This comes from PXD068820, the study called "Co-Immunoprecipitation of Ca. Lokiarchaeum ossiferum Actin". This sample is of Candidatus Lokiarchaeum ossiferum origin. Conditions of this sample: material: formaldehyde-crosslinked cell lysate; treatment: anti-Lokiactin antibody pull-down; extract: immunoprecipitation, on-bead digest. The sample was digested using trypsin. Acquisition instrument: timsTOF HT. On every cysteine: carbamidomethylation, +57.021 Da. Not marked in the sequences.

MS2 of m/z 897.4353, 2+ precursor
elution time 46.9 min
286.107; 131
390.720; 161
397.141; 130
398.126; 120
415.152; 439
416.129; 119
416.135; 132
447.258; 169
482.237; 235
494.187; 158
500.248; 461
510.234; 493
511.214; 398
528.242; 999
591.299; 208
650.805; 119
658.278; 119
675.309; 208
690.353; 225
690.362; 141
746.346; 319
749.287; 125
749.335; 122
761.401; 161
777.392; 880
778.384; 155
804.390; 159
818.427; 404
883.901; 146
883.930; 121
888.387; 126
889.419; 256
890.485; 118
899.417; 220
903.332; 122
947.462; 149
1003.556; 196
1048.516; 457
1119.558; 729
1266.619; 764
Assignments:
y5 591.299
y7 761.401
y8 818.427
y9 947.462
y10 1048.516
y11 1119.558
y12 1266.619
y13 2+ 690.353
y15 2+ 804.390
b4 415.152
b5 528.242
b6 675.309
b7 746.346
b4-H2O 397.141
b4-NH3 398.126
b5-H2O 510.234
b5-NH3 511.214
b6-NH3 658.278
a5 500.248
Likeliest peptide: EGNNIFATEGGISDELK
Match confidence: secure, 99%
Lower-ranked matches: none in contention
PTMs: none; Elemental formula: C76H120N20O30; Calculated mass: 1792.8479 Da; Error: +4.5 ppm; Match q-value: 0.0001; Protein match: Glutamine synthetase (NEF87_001499, A0ABY6HRL2); Location: 240-256; Taxon: Candidatus Lokiarchaeum; Neutral mass: 1792.856 Da; Residues the ladder does not order: E1-G2, G11-I12, S13-K17